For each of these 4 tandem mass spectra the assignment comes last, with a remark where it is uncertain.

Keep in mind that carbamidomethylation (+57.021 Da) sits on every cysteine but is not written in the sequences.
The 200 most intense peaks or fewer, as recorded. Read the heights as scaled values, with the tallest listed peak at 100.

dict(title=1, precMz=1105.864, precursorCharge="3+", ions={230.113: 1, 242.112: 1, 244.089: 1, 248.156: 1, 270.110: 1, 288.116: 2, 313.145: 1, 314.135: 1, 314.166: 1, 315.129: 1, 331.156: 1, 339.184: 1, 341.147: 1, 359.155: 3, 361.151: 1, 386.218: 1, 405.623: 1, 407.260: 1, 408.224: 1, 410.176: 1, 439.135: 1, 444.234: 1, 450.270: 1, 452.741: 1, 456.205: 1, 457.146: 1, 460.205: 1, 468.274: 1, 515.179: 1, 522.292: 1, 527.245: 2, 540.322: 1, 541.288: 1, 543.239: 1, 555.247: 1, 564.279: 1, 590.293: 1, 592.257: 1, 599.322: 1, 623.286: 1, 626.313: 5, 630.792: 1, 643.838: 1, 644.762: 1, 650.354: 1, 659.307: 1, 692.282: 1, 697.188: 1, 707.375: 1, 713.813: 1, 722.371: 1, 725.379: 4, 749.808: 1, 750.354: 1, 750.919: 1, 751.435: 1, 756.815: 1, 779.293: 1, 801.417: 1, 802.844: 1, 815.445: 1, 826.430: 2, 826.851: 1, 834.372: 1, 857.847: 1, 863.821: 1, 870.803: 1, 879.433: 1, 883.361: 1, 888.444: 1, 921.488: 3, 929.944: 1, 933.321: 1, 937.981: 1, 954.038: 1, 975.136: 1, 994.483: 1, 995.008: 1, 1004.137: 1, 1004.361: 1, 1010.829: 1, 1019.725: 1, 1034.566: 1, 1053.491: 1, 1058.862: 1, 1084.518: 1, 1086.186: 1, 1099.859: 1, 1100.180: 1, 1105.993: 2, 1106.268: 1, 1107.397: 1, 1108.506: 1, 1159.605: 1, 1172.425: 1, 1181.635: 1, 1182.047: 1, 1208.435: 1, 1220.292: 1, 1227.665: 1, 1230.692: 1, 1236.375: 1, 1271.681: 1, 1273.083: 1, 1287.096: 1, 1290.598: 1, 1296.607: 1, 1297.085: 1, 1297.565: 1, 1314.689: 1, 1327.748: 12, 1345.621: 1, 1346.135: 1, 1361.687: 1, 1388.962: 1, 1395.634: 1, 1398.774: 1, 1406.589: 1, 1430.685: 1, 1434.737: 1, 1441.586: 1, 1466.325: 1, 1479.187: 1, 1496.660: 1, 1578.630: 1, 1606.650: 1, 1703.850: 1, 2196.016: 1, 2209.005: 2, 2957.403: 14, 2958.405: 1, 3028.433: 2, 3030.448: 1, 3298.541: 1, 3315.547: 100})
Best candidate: GTEAPAVVTEEEDDDEETAPPVIAPRPDHTK - strong, 90%
Monoisotopic mass: 3314.5426 Da | Protein's organism: Homo sapiens | Precursor neutral mass: 3314.570 Da
Labelled peaks:
  3315.547 prec
  2957.403 y27
  1327.748 y12
  626.313 b7
  725.379 b8
  921.488 y8
  359.155 b4
  527.245 b6
  826.430 b9
  3028.433 y28
  288.116 b3
  1034.566 y9
  1398.774 y13
  341.147 b4-H2O
  270.110 b3-H2O
  456.205 b5
  1230.692 y11
  2958.405 y27 isotope
  1345.621 y24++
  707.375 b8-H2O
  1099.859 prec-H2O+++
  1084.518 b11
  452.741 y8-NH3++
  242.112 y4-NH3++
  248.156 y2
  994.483 y18++
  1287.096 y23-H2O++
  1430.685 y26++
  1479.187 y27++

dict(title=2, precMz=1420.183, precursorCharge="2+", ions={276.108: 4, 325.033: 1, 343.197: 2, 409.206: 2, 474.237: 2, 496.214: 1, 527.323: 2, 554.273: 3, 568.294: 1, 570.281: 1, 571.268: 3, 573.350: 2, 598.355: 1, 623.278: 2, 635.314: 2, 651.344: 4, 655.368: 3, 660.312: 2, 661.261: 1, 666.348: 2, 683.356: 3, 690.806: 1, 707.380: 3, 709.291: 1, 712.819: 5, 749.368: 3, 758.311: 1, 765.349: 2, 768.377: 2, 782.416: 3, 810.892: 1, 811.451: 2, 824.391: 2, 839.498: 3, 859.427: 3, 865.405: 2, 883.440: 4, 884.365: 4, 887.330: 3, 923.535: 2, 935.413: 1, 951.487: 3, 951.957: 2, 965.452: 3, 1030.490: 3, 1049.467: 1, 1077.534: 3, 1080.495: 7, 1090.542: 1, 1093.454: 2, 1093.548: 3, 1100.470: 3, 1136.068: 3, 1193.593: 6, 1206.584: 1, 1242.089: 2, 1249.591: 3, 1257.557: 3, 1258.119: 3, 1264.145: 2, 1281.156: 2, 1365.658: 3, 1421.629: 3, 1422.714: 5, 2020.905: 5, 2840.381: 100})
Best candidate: unknown
Precursor neutral mass: 2838.351 Da

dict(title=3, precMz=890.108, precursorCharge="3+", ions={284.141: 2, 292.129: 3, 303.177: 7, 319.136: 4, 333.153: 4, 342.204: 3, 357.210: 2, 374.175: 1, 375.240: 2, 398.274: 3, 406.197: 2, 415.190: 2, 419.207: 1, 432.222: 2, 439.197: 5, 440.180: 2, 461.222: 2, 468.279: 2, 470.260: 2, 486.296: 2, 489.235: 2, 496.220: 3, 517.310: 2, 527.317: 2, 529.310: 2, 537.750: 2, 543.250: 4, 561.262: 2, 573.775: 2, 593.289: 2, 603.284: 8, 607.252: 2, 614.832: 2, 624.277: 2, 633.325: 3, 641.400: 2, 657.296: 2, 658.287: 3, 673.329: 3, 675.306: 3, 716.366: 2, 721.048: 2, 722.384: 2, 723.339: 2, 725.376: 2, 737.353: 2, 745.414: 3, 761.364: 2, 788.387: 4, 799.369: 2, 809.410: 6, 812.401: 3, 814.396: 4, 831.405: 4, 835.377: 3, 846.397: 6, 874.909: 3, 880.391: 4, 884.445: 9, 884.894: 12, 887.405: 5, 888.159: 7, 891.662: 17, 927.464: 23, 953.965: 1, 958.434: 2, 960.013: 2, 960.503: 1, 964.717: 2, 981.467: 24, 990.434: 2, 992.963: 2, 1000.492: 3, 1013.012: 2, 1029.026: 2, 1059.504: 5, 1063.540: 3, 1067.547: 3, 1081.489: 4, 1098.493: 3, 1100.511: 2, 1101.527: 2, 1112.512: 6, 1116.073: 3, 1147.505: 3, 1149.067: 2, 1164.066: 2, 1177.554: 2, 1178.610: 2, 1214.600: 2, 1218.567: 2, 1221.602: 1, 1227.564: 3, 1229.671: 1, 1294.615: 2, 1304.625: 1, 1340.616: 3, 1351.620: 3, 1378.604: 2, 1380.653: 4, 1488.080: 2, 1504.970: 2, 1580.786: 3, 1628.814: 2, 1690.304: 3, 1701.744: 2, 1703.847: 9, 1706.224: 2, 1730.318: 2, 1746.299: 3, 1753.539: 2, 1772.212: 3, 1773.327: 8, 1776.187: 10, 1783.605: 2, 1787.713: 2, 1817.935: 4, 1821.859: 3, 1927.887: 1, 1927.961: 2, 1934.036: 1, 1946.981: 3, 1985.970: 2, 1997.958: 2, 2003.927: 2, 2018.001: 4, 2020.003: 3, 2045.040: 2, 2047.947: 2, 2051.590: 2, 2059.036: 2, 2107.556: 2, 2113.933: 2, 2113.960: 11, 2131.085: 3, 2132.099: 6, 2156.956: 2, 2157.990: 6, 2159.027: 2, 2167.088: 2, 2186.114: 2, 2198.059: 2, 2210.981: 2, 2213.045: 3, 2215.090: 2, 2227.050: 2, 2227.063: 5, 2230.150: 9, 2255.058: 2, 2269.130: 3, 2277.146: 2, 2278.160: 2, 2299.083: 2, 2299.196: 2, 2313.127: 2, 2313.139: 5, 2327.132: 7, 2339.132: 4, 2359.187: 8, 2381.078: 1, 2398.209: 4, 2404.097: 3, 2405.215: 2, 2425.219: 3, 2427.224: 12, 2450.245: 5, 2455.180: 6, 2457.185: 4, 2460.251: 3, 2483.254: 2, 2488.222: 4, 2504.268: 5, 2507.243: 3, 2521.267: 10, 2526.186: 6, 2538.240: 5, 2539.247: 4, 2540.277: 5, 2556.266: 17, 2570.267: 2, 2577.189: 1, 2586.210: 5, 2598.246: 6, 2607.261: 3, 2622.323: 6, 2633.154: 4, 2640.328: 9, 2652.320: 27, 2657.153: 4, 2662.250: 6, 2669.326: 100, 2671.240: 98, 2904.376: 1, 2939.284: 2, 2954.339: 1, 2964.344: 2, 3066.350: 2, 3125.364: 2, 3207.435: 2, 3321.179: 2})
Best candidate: no peptide assigned
Precursor neutral mass: 2667.302 Da

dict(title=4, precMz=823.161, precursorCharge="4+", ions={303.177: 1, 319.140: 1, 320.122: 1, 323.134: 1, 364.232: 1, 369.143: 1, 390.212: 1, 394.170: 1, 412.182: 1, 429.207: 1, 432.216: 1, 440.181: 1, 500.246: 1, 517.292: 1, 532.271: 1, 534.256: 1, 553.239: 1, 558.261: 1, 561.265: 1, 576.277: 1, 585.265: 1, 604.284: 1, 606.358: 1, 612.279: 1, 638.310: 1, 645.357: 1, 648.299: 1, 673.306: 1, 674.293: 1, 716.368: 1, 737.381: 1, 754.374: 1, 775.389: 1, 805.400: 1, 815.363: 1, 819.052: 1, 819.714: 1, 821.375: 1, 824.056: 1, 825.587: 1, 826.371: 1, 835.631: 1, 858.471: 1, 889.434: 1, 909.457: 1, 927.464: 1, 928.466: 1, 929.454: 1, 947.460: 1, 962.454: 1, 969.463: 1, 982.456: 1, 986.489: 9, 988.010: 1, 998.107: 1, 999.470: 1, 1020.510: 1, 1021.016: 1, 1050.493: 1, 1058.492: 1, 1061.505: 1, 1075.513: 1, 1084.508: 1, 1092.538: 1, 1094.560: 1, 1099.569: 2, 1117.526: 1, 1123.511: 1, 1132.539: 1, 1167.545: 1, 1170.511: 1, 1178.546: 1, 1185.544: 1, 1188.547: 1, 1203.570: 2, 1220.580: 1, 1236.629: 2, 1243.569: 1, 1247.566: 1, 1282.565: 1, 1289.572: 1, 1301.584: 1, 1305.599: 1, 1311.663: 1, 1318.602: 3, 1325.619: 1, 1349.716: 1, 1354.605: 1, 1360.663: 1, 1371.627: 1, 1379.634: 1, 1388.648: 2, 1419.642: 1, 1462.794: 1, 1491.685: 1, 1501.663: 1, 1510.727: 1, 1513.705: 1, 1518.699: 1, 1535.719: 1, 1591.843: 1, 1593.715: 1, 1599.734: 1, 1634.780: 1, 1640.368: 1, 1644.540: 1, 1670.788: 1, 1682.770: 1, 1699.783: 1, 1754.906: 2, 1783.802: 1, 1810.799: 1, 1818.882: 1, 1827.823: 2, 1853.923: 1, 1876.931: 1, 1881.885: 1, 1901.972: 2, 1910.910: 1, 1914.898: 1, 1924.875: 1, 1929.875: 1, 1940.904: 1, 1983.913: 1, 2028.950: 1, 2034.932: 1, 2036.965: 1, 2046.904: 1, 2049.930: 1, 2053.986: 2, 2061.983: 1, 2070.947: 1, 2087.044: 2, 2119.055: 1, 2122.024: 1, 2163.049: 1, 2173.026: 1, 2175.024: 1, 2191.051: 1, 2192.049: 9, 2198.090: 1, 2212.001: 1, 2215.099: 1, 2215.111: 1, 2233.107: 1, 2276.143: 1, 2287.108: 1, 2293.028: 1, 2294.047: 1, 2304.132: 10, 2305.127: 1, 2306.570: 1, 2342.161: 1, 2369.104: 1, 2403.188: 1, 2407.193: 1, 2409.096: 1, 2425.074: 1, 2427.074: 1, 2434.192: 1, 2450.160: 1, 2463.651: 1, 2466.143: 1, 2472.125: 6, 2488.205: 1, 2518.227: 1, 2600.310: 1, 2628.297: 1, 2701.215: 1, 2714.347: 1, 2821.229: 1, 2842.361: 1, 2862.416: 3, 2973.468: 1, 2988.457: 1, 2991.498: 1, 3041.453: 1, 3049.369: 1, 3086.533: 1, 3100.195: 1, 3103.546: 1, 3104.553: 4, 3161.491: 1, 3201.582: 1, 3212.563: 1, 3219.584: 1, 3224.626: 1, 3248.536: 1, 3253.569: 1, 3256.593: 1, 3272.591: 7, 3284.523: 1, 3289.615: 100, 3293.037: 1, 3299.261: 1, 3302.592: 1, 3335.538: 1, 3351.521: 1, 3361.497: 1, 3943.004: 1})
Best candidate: ADNKFNKEQQNAFYEILHLPNLTEEQR - strong, 90%
Monoisotopic mass: 3288.6164 Da | Protein's organism: Staphylococcus aureus | Precursor neutral mass: 3288.615 Da
Labelled peaks:
  3289.615 prec
  2304.132 b19
  986.489 y8
  1236.629 y10
  1827.823 b15
  1901.972 y15
  1388.648 b12
  2053.986 b17
  1754.906 y14
  1203.570 b10
  1099.569 y9
  2087.044 y17
  1940.904 b16
  1535.719 b13
  2163.049 a18
  1371.627 b12-NH3
  2714.347 y22
  1349.716 y11
  1075.513 b9
  889.434 y7
  2287.108 b19-NH3
  2191.051 b18
  576.277 b5
  1591.843 y13
  1462.794 y12
  2600.310 y21
  561.265 y4
  432.216 y3
  303.177 y2
  1058.492 b9-NH3
  947.460 b8
  2276.143 a19
  2036.965 b17-NH3
  429.207 b4
  1360.663 a12
  775.389 y6
  2628.297 b22
  2173.026 b18-H2O
  2305.127 b19 isotope
  440.181 internal-FYE
  412.182 b4-NH3
  1810.799 b15-NH3
  3103.546 y25
  2215.111 y18
  364.232 internal-ILH
  3086.533 y25-NH3
  558.261 b5-H2O
  969.463 y8-NH3
  2198.090 y18-NH3
  500.246 internal-NKEQ
  1518.699 b13-NH3
  805.400 y26++++
  390.212 internal-NKF

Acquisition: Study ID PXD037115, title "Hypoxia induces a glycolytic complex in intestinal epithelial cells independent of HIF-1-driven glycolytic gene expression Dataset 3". The sample comes from Homo sapiens. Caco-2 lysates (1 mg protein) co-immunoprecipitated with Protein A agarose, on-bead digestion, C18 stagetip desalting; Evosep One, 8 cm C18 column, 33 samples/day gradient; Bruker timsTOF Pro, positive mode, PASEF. For digestion, trypsin was used. Processing: isotope clusters collapsed and converted to charge 1; other peaks left as measured.